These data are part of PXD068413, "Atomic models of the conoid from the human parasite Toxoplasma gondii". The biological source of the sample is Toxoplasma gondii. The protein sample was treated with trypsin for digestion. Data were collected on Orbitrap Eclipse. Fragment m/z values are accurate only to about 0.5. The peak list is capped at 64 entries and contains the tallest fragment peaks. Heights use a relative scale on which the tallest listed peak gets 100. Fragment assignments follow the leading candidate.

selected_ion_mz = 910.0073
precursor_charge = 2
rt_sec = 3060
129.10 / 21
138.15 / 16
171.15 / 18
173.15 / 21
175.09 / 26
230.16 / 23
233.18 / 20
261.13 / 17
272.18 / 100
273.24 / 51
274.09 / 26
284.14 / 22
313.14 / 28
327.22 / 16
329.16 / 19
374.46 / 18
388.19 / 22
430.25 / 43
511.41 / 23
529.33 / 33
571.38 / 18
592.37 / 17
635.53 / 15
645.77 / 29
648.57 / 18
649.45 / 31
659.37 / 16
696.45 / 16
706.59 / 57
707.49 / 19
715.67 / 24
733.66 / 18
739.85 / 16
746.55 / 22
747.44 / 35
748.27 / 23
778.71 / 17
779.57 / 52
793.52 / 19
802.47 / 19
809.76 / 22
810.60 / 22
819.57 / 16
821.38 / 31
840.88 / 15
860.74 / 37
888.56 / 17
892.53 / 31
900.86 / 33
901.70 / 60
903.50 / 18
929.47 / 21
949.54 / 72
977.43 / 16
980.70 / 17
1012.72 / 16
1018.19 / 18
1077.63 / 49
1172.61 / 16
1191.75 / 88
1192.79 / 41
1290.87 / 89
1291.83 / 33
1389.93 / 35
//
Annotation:
175.09,y1
649.45,y5
706.59,y6
821.38,y7
949.54,y8
1077.63,y9
1191.75,y10
1290.87,y11
1389.93,y12
860.74,y15++
430.25,b4
529.33,b5
284.14,b3-H2O
511.41,b5-H2O
980.70,b9-H2O
173.15,a2
900.86,p-H2O++
707.49,y6 iso1
1192.79,y10 iso1
1291.83,y11 iso1
Sequence: VTTQVVNKQDGTFLLR
Estimated confidence: 99%
Elemental formula: C80H135N23O25 | Calculated monoisotopic mass: 1817.9999 Da | Precursor error: +0.1 ppm | Share of listed intensity explained: 43% | Bond coverage: 10 of 15 | Source protein: protein disulfide-isomerase (TGME49_238040, S8GGD3) | Position in protein: 133-148 | Order not shown by the fragments: T2-Q4, T12-L15